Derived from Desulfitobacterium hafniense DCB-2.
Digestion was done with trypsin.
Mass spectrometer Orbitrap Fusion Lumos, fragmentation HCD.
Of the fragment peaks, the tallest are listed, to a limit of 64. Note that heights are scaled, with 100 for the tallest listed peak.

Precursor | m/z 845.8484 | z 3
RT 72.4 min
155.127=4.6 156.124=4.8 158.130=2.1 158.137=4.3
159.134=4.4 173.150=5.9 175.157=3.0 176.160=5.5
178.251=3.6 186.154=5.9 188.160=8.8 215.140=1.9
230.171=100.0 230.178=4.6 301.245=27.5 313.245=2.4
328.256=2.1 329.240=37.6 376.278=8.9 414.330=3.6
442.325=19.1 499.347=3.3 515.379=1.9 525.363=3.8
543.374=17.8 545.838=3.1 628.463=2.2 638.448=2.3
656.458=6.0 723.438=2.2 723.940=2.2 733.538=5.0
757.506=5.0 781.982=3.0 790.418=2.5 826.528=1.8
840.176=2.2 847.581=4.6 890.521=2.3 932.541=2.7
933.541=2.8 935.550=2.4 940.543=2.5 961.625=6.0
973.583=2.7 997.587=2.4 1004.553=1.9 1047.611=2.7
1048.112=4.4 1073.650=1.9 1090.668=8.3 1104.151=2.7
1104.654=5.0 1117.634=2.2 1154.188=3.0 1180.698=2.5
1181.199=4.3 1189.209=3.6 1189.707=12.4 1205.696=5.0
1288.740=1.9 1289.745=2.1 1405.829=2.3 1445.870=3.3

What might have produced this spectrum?
#1 [TMT6plex]-VITLTSEK[TMT6plex]DENNK[TMT6plex]K[TMT6plex] (confident, 99%)

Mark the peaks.
230.17 = tag ion, 329.24 = b1, 301.25 = a1, 442.33 = b2, 543.37 = b3, 376.28 = y1, 1090.67 = y5, 656.46 = b4, 961.63 = y4, 1205.70 = y6, 757.51 = b5, 1104.65 = y13++ iso1, 733.54 = y2, 847.58 = y3, 1048.11 = y12++ iso1, 525.36 = b3-H2O, 414.33 = a2, 1445.87 = b9, 545.84 = y5++, 781.98 = y7++, 1104.15 = y13++, 1047.61 = y12++, 973.58 = b7, 940.54 = y10++, 638.45 = b4-H2O, 723.94 = b9++ iso1, 723.44 = b9++, 628.46 = a4, 840.18 = precursor-NH3+++, 215.14 = internal-IT, 515.38 = a3, 1073.65 = y5-NH3, 826.53 = b6-H2O

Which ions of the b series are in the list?
b1, b2, b3, b4, b5, b7 and b9.